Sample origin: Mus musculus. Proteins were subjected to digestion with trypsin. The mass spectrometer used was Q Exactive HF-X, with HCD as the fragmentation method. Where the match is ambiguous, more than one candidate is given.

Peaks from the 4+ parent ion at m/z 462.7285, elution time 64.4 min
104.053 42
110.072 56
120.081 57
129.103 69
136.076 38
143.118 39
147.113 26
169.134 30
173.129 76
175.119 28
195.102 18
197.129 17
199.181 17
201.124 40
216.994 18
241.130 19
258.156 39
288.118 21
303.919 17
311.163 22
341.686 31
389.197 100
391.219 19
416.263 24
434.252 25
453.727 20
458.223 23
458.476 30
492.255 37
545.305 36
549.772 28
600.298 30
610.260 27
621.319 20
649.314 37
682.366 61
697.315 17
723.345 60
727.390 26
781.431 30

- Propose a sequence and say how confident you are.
  TRMPYTDAMVHEIQR 99%

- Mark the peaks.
  b3 389.197, y5 682.366, imm(H) 110.072, imm(M) 104.053, b2 258.156, imm(Y) 136.076, y8^2 492.255, b5 649.314, y4 545.305, y5^2 341.686, y6 781.431, p-NH3^4 458.476, y10^2 600.298, y9^2 549.772, y1 175.119, y3 416.263, p-H2O^4 458.223, int(TDA) 288.118, a5 621.319, b2-NH3 241.130, y6^2 391.219, b3^2 195.102